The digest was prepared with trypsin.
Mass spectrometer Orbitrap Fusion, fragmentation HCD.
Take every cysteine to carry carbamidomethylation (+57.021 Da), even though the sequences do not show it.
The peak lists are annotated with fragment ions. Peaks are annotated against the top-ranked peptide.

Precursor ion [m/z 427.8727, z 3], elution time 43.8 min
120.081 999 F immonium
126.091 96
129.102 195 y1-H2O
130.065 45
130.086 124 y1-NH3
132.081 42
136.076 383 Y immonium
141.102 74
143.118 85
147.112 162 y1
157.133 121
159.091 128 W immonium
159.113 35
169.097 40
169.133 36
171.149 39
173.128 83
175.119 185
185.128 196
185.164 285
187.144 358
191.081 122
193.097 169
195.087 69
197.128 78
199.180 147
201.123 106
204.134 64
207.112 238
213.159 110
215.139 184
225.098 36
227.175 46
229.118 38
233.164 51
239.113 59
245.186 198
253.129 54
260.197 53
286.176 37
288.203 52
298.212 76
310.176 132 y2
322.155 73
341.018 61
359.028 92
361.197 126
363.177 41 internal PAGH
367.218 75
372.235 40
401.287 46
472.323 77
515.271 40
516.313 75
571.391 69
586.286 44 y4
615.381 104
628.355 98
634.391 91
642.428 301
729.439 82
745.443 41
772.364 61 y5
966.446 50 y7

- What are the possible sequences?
  FPAGHWFEYK (very strong)

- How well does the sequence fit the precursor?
  The calculated m/z is 427.8732, so the error is -1.2 ppm.

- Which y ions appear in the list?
  y1, y2, y4, y5 and y7.